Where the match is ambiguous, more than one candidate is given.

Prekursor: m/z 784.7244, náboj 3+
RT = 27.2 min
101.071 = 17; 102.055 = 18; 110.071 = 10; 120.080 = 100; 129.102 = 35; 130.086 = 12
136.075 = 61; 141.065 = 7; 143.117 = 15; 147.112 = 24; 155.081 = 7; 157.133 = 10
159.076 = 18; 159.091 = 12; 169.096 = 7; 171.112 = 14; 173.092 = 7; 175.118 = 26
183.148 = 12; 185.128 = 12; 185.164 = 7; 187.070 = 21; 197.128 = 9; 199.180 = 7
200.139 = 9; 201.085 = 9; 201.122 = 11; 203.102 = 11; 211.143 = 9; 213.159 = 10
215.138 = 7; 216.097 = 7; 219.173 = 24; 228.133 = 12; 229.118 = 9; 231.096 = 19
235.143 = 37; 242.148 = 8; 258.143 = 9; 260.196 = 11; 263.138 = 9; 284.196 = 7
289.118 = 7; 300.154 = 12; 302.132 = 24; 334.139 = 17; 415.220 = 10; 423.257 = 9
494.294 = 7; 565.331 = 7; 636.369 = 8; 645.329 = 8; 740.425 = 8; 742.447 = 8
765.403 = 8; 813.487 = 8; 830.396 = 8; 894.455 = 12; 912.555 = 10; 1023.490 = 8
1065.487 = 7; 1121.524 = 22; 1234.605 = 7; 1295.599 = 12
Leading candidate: TEAIVMIGEIGGSAEEEAAAYIK
Confidence: secure, 99%
Mods: none
Calculated mass: 2351.1566 Da
Mass error: -2.2 ppm
Intensity explained: 37%
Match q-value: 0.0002
Order not shown by the fragments: T1-E2, V5-M6, I7-I10, G11-A14
Fragment annotation:
147.112,y1
260.196,y2
423.257,y3
494.294,y4
565.331,y5
636.369,y6
765.403,y7
894.455,y8
1023.490,y9
1295.599,y13
231.096,b2
302.132,b3
415.220,b4
645.329,b6
129.102,y1-H2O
130.086,y1-NH3
203.102,a2
216.097,int(GSA)
228.133,int(IGG)
284.196,int(AIV)
300.154,int(IGE)
102.055,imm E
136.075,imm Y

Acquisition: Cleavage enzyme: trypsin. Precursors were fragmented using HCD; instrument: Q Exactive HF.